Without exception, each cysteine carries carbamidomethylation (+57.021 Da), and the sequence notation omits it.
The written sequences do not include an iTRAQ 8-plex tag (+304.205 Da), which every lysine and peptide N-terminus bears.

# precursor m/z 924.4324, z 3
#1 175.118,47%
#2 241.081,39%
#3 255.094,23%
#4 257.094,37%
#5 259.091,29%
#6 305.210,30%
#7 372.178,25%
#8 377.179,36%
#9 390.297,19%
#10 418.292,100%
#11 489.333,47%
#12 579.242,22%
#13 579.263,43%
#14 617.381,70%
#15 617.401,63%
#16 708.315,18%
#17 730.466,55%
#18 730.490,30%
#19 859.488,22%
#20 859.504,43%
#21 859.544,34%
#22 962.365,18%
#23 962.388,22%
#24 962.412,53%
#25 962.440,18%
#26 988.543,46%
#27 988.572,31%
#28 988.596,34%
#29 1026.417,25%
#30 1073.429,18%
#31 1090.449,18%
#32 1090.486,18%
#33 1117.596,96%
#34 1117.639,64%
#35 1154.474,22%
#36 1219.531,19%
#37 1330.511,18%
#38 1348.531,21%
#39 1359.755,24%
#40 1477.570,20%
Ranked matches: {"IAQLEEELEEEQGNM(+15.99)EAMSDR": "fairly high"}
Mods: oxidation on M15
Molecular formula: C105[13C]7H183N30[15N]O46S2
Monoisotopic mass: 2770.2580 Da
Intensity explained: 48%
Bonds covered: 13 of 20
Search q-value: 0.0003
Protein: Myosin heavy chain 11 (MYH11, A0ABI7XLU1)
Location: 1745-1765
Taxon: Felis catus
Order not fixed by the main ion series: L8-E9, G13-E16, A17-M18, S19-D20
Explained peaks:
y1 175.118
int. LEE 372.178
y3 377.179
a1 390.297
b1 418.292
b2 489.333
y5 579.263
b3 617.401
b4 730.466
b5 859.504
b6 988.572
y9 1026.417
b7 1117.596
y10 1154.474
b9 1359.755

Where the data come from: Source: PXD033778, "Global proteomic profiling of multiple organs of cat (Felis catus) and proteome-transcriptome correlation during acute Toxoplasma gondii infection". Sample organism: Felis catus. Protein cleavage by trypsin. The instrument in this experiment was TripleTOF 5600.